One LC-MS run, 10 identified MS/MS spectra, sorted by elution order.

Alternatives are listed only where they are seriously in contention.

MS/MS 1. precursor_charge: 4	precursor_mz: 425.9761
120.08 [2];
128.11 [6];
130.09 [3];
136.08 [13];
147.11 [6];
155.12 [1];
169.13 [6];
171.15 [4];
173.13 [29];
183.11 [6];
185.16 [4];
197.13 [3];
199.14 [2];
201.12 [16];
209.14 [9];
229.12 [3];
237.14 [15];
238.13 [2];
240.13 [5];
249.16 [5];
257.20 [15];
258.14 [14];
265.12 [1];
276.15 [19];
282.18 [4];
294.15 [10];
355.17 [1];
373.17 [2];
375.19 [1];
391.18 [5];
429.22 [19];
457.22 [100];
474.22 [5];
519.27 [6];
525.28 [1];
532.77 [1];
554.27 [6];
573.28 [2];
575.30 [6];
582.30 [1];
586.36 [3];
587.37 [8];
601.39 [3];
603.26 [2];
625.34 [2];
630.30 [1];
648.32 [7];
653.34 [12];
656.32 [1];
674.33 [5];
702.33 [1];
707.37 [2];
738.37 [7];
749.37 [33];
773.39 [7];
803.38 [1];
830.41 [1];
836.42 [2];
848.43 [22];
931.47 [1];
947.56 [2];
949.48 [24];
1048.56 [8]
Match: HVGYPVVTVTEKDEK - 99%
Share of listed intensity explained: 80% | Bond coverage: 13 of 14 | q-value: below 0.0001 | Protein match: Aminopeptidase (SMACR_00380, A0A8S8ZP02) | Observed mass: 1699.875 Da
Labelled peaks: b4 457.22 | y6 749.37 | int VT-CO 173.13 | y8 949.48 | y7 848.43 | a4 429.22 | y2 276.15 | int VT 201.12 | b2 237.14 | y2-H2O 258.14 | immonium Y 136.08 | b6 653.34 | b3 294.15 | a2 209.14 | y9 1048.56 | y5 648.32 | int PV-CO 169.13 | int VT-H2O 183.11 | y4 519.27 | b5 554.27 | y1 147.11 | y3 391.18 | int TEKD 474.22 | int VV-CO 171.15 | y1-NH3 130.09 | b4^2 229.12 | int PV 197.13 | a6 625.34 | int VV 199.14 | y3-H2O 373.17 | y5-H2O 630.30 | y6^2 375.19 | y8-H2O 931.47 | y7-H2O 830.41

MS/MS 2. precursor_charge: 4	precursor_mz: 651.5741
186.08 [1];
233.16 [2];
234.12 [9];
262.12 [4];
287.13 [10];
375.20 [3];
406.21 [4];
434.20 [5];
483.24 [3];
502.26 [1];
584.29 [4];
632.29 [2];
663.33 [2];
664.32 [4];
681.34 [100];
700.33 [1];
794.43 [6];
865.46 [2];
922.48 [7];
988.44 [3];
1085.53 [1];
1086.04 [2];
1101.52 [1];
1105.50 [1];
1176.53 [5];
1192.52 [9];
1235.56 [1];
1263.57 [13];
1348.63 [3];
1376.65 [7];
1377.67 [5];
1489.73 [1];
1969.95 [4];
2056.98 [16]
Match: TANFLSGSSRPQSSGGFGAIPTNHGR - 90%
Share of listed intensity explained: 76% | Bond coverage: 10 of 25 | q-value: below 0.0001 | Protein match: non-specific serine/threonine protein kinase (SMACR_00815, A0A8S8ZXH6) | Observed mass: 2602.267 Da
Labelled peaks: y6 681.34 | y21 2056.98 | b3 287.13 | int NF-CO 234.12 | y9 922.48 | y7 794.43 | b4 434.20 | int NF 262.12 | y5 584.29 | y20 1969.95 | a4 406.21 | y6-NH3 664.32 | int NFL 375.20 | y4 483.24 | y8 865.46 | y6-H2O 663.33 | y22^2 1085.53 | b11-NH3 1101.52

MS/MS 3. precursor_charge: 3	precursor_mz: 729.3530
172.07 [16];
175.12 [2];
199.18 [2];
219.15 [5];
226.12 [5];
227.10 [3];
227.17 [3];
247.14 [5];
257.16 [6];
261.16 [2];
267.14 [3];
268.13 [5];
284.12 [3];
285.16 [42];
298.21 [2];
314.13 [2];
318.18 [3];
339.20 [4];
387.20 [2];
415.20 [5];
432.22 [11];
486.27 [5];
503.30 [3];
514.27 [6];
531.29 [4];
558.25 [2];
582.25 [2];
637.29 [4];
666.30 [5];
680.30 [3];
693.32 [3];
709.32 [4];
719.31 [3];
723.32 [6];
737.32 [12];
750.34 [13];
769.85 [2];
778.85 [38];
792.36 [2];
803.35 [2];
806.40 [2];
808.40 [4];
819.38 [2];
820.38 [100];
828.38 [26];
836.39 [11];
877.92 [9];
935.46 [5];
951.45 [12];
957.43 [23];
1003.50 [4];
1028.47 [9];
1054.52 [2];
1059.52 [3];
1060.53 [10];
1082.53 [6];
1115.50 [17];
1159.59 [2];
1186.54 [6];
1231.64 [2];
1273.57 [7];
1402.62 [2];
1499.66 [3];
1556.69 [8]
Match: NGLFVVGPESASAHPGPAC[+57.0215]YR - 99%
Share of listed intensity explained: 81% | Bond coverage: 16 of 20 | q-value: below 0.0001 | Protein match: 5-oxoprolinase (SMACR_03136, A0A8S8ZXX1) | Observed mass: 2185.037 Da
Labelled peaks: y7 820.38 | b3 285.16 | y15^2 778.85 | y16^2 828.38 | y8 957.43 | y10 1115.50 | b2 172.07 | y14^2 750.34 | y18^2 951.45 | b4 432.22 | y17^2 877.92 | y9 1028.47 | y15 1556.69 | y12 1273.57 | y6 723.32 | a3 257.16 | b5-NH3 514.27 | y11 1186.54 | b3-NH3 268.13 | b4-NH3 415.20 | int FV-CO 219.15 | int FV 247.14 | y5 666.30 | int GPA 226.12 | b5 531.29 | y12^2 637.29 | y14 1499.66 | b3-H2O 267.14 | int GPE 284.12 | int PE 227.10 | int GLF 318.18 | a5 503.30 | y7-NH3 803.35 | y1 175.12 | int LF 261.16 | y15-H2O^2 769.85 | y13 1402.62 | b11-NH3 1054.52 | y16-H2O^2 819.38 | int PES 314.13 | y10^2 558.25

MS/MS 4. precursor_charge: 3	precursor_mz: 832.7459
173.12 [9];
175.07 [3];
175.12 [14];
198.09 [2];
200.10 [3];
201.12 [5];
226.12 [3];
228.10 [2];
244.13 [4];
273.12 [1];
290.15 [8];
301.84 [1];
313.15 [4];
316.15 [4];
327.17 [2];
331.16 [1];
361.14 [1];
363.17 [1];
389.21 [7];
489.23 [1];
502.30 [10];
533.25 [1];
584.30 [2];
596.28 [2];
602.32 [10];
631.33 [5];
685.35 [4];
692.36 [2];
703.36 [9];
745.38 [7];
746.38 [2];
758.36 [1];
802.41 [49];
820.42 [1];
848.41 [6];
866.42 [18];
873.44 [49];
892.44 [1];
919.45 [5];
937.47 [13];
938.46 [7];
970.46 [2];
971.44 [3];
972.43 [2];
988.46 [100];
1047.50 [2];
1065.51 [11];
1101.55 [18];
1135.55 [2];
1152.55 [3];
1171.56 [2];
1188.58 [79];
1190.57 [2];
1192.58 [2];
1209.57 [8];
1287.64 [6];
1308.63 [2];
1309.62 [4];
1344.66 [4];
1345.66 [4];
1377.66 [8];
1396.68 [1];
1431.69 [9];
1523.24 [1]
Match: SSADKLTYAQSGVSIDAGNELVDR - 99%
Share of listed intensity explained: 86% | Bond coverage: 20 of 23 | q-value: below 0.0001 | Protein match: Phosphoribosylglycinamide synthetase C-domain domain-containing protein (SMACR_02248, A0A8S8ZEJ9) | Observed mass: 2495.216 Da
Labelled peaks: y9 988.46 | y11 1188.58 | y8 873.44 | y7 802.41 | b8 866.42 | y10 1101.55 | y1 175.12 | b9 937.47 | b10 1065.51 | y4 502.30 | b6 602.32 | b7 703.36 | b12 1209.57 | b14-H2O 1377.66 | y2 290.15 | y3 389.21 | y6 745.38 | b8-H2O 848.41 | int SI 201.12 | b9-H2O 919.45 | int DK 244.13 | b7-H2O 685.35 | int SID 316.15 | b2 175.07 | b11 1152.55 | y9-NH3 971.44 | int AQ 200.10 | b15-NH3^2 746.38 | y9-H2O 970.46 | y11-NH3 1171.56 | b12-H2O^2 596.28 | b3-H2O 228.10 | b6-H2O 584.30 | b13 1308.63 | int YAQ 363.17 | y2-NH3 273.12 | b4 361.14 | int SGVS 331.16 | b5 489.23

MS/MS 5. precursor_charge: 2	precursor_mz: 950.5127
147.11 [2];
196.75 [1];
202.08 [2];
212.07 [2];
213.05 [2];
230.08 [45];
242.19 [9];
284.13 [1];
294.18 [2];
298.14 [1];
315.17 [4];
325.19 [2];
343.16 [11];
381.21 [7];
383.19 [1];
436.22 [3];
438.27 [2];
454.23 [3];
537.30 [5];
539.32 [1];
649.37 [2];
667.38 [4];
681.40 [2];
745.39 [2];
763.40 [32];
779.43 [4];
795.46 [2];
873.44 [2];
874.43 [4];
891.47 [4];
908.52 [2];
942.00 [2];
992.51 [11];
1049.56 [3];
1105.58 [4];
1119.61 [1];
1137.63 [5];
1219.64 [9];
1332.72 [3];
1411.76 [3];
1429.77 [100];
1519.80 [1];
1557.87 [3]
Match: DNLKPINITQPEGVSFK - 99%
Share of listed intensity explained: 95% | Bond coverage: 12 of 16 | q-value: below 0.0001 | Protein match: Amine oxidase (SMACR_00731, A0A8S9A3S4) | Observed mass: 1899.011 Da
Labelled peaks: y13 1429.77 | b2 230.08 | y7 763.40 | y9 992.51 | b3 343.16 | y11 1219.64 | int LK 242.19 | y3 381.21 | b10 1137.63 | y5 537.30 | y10 1105.58 | int PINITQ 667.38 | a3 315.17 | y14^2 779.43 | y8-NH3 874.43 | y14 1557.87 | y13-H2O 1411.76 | b4-NH3 454.23 | y12 1332.72 | y2 294.18 | y7-H2O 745.39 | int PINI 438.27 | int PIN 325.19 | y1 147.11 | b6 681.40 | precursor-NH3^2 942.00 | b2-NH3 213.05 | b2-H2O 212.07 | b8 908.52 | a2 202.08 | y8-H2O 873.44 | b14 1519.80 | int PEG 284.13 | int PINIT 539.32 | int PEGV 383.19 | b10-H2O 1119.61

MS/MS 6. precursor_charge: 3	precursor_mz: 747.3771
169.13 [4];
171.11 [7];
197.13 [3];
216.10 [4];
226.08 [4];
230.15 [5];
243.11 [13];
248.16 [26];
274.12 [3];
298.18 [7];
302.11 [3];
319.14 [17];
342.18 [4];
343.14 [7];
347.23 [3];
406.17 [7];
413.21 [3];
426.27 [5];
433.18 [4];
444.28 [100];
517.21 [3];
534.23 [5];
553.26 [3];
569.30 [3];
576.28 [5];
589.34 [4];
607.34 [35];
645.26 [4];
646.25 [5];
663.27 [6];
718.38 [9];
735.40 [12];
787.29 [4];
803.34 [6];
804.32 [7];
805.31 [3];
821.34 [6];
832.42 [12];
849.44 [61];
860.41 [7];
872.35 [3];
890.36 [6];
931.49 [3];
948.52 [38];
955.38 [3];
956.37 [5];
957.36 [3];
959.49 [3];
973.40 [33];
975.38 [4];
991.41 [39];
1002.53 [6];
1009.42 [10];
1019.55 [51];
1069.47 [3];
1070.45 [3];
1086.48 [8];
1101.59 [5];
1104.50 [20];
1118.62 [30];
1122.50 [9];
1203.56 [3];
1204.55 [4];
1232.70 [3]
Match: NGFNTEGTSTIVAVNQYPVTK - 99%
Share of listed intensity explained: 85% | Bond coverage: 15 of 20 | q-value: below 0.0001 | Protein match: Piwi domain-containing protein (SMACR_08605, A0A8S8ZP79) | Observed mass: 2239.109 Da
Labelled peaks: y4 444.28 | y7 849.44 | y9 1019.55 | b10-H2O 991.41 | y8 948.52 | y5 607.34 | y10 1118.62 | y2 248.16 | b11-H2O 1104.50 | b3 319.14 | int NQ 243.11 | y6 735.40 | y7-NH3 832.42 | b10 1009.42 | b11 1122.50 | y6-NH3 718.38 | int PVT 298.18 | int VA 171.11 | int NQY 406.17 | b8-NH3 804.32 | b8 821.34 | b9-H2O 890.36 | b6 663.27 | y9-NH3 1002.53 | b8-H2O 803.34 | y10-NH3 1101.59 | y4-H2O 426.27 | y2-H2O 230.15 | b5 534.23 | b6-NH3 646.25 | int VNQ 342.18 | b6-H2O 645.26 | b4 433.18 | int PV-CO 169.13 | int NT 216.10 | y5-H2O 589.34 | b12-NH3 1204.55 | int PV 197.13 | y8-NH3 931.49 | b5-NH3 517.21 | int AVNQ 413.21 | y3 347.23 | b3-NH3 302.11 | b12-H2O 1203.56

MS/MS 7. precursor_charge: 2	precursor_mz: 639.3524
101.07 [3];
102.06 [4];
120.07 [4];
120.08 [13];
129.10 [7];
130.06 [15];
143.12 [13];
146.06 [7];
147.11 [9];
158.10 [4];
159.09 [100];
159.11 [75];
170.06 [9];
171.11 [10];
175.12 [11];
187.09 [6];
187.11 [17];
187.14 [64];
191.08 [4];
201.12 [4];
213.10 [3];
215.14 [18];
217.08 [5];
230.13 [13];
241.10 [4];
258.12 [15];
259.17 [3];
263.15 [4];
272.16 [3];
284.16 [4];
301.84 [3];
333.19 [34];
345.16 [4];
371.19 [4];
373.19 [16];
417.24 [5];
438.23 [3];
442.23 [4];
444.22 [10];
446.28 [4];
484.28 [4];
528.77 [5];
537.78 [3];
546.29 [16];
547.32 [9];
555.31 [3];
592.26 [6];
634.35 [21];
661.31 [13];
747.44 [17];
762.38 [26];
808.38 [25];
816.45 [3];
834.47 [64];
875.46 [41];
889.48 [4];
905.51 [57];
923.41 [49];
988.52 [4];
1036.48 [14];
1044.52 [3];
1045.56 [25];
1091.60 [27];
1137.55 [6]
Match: SVWASLSTIWK - 90%
Share of listed intensity explained: 60% | Bond coverage: 9 of 10 | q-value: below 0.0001 | Protein match: Dynein heavy chain, cytoplasmic (SMACR_00761, A0A8S9A2I0) | Observed mass: 1276.690 Da
Labelled peaks: immonium W 159.09 | a2 159.11 | y7 834.47 | int TI-CO 187.14 | y8 905.51 | y2 333.19 | y9 1091.60 | y5 634.35 | int TI 215.14 | y6 747.44 | b2 187.11 | b3 373.19 | int WA 258.12 | int WA-CO 230.13 | b4 444.22 | y4 547.32 | y1 147.11 | y1-H2O 129.10 | int WAS 345.16 | y3 446.28 | int SL 201.12 | y9-NH3^2 537.78 | int ASL 272.16

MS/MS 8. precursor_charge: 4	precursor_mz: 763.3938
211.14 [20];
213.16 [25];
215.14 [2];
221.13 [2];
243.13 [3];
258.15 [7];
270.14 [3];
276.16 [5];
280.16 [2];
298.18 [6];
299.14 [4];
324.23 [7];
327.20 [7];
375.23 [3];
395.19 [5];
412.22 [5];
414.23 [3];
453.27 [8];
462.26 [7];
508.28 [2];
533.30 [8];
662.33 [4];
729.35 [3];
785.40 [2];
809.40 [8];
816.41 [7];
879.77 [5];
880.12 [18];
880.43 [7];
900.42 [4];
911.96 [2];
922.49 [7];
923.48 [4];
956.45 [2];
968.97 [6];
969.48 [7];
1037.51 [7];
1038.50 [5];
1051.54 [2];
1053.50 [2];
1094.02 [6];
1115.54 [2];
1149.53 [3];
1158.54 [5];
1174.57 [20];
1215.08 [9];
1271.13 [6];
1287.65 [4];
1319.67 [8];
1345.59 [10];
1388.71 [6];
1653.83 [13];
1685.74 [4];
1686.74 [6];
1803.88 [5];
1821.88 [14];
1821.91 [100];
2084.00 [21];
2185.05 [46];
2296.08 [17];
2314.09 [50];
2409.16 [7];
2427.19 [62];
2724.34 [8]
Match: LVNSPLLETFDPAHQTLHDLFEASVEK - 99%
Share of listed intensity explained: 74% | Bond coverage: 21 of 26 | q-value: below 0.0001 | Protein match: AMP-dependent synthetase/ligase domain-containing protein (SMACR_02381, A0A8S8ZQL4) | Observed mass: 3049.546 Da
Labelled peaks: y16 1821.91 | y21 2427.19 | y20 2314.09 | y19 2185.05 | b2 213.16 | y18 2084.00 | y10 1174.57 | y20-H2O 2296.08 | y14 1653.83 | y5 533.30 | y24 2724.34 | int PLLE 453.27 | y7 809.40 | b3 327.20 | int PLL 324.23 | y4 462.26 | y8 922.49 | y21-H2O 2409.16 | y9 1037.51 | y2-H2O 258.15 | int SPL 298.18 | y12 1388.71 | y17^2 968.97 | y2 276.16 | y16-H2O 1803.88 | int NSPL 412.22 | y23^3 879.77 | int NSP 299.14 | y11 1287.65 | y6 662.33 | int LE 243.13 | b4 414.23 | y3 375.23 | int TL 215.14 | int SPL-H2O 280.16

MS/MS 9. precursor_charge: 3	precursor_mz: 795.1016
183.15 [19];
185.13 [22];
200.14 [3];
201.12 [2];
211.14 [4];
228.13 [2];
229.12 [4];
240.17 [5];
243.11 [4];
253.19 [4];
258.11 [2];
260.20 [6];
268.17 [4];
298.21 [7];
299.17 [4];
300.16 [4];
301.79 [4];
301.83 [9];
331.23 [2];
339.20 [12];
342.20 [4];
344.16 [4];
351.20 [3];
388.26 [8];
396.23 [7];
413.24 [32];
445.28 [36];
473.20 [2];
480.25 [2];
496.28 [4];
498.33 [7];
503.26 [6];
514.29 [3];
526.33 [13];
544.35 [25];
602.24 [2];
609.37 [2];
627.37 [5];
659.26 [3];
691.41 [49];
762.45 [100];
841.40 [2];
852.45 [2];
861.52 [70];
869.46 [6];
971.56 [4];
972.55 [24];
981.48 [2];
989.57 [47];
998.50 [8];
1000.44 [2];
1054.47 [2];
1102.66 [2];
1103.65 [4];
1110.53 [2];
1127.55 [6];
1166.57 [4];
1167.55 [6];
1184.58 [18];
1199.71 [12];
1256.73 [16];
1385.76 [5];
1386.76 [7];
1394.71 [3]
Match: ALIDITNQEEGPIQVAFVGGALK - 99%
Share of listed intensity explained: 90% | Bond coverage: 19 of 22 | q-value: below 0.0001 | Protein match: Translocon-associated protein subunit alpha (SMACR_03217, A0A8S8ZYU1) | Observed mass: 2382.283 Da
Labelled peaks: y8 762.45 | y9 861.52 | y7 691.41 | y10 989.57 | y5 445.28 | b4 413.24 | y6 544.35 | y10-NH3 972.55 | b2 185.13 | int PI-CO 183.15 | b11 1184.58 | y13 1256.73 | b5 526.33 | y12 1199.71 | int PIQ 339.20 | b9 998.50 | y4 388.26 | b3 298.21 | int GPIQ 396.23 | a5 498.33 | y2 260.20 | b8 869.46 | b11-NH3 1167.55 | b10 1127.55 | y14 1385.76 | b6 627.37 | int QVA 299.17 | int ID 229.12 | int NQ 243.11 | int GPI 268.17 | int LID 342.20 | int PI 211.14 | b11-H2O 1166.57 | int TNQ 344.16 | int QV-CO 200.14 | b13 1394.71 | b9-NH3 981.48 | int QV 228.13 | int TNQE 473.20 | b10-NH3 1110.53 | y11 1102.66 | b8-NH3 852.45 | int QE 258.11 | int ID-CO 201.12 | y3 331.23

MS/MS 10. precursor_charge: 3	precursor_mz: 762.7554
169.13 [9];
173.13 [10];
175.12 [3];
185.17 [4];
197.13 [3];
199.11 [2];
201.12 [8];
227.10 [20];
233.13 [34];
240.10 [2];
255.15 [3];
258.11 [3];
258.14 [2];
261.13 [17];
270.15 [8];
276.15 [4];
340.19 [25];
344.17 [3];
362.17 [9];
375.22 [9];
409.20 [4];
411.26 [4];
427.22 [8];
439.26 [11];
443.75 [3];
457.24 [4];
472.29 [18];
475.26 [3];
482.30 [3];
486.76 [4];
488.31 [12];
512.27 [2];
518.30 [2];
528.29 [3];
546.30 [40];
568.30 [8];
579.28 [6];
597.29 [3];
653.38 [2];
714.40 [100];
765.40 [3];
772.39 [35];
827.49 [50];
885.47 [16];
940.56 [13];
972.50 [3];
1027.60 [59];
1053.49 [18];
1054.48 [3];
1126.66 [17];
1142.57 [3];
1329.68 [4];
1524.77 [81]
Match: M[+15.9949]ITLAPELSSTVSIIPELVEK - 99%
Share of listed intensity explained: 75% | Bond coverage: 15 of 20 | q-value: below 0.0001 | Protein match: Amidohydrolase-related domain-containing protein (SMACR_03837, A0A8S9A6Q4) | Observed mass: 2285.244 Da
Labelled peaks: y6 714.40 | y9 1027.60 | y7 827.49 | b5 546.30 | b7 772.39 | a2 233.13 | int PEL 340.19 | int PE 227.10 | b2 261.13 | y10 1126.66 | b8 885.47 | y8 940.56 | y4 488.31 | int PELV 439.26 | int LS-CO 173.13 | b3 362.17 | y3 375.22 | int LS 201.12 | int PELS 427.22 | int PELVE 568.30 | b4-H2O 457.24 | y2 276.15 | b4-CH4SO 411.26 | b3-H2O 344.17 | b11-H2O 1142.57 | b4 475.26 | b5-H2O 528.29 | b9 972.50 | b2-CH4SO 197.13 | b5-CH4SO 482.30 | a5 518.30 | int PE-CO 199.11 | y2-H2O 258.14

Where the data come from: Source organism: Sordaria macrospora. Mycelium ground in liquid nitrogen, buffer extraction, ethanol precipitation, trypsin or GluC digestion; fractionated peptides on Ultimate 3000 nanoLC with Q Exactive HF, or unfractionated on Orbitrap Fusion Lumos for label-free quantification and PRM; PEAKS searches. Sample conditions: strain: R19027 (wild type); genotype: wild type; genome: PRJNA391581; material: mycelium; time: 7 days; medium: BMM liquid medium; method: trypsin digestion, pH 8. Digestion of the proteins employed trypsin.